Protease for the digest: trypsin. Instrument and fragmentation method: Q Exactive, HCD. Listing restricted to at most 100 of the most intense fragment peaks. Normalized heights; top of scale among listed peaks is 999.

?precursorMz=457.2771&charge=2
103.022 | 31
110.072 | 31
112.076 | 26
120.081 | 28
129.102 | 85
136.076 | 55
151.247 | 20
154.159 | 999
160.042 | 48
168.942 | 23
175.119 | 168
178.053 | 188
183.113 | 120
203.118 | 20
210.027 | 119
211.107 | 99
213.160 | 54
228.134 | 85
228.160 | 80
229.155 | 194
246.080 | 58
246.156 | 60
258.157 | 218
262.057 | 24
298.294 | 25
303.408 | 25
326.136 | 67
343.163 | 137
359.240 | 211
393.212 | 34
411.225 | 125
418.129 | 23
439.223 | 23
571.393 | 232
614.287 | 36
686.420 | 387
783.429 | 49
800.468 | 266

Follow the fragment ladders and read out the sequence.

Neutral mass 912.540 Da (precursor m/z 457.2771, 2+).

Reading the y ions from the C-terminus, with water plus a proton (19.018) as the start:
y1 175.119: +156.101 = R
y2 246.156: +71.037 = A
y3 359.240: +113.084 = L/I
y5 571.393: +212.153 = a mass that would fit L/I + V
y6 686.420: +115.027 = D
y7 800.468: +114.048 = N
Final y -> MH+: 113.08 = L/I

b series, reading in from the N-terminus, initial value a proton (1.007):
b2 228.134: +227.127 = a mass that would fit A + R, or L/I + N, or Q + V
b3 343.163: +115.029 = D

Together the steps give LND[212.153 Da]LAR, with each open stretch written as its mass. Each L may be isoleucine.

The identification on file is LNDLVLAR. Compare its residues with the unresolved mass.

- LV: calculated 212.152, observed 212.153
The whole peptide comes to 912.539 Da, against 912.540 measured.

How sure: 99%
Fragment assignments: y1 (175.119); b2-NH3 (211.107); b2 (228.134); y2 (246.156); b3-NH3 (326.136); b3 (343.163); y3 (359.240); b4-NH3 (439.223); y5 (571.393); y6 (686.420); y7 (800.468)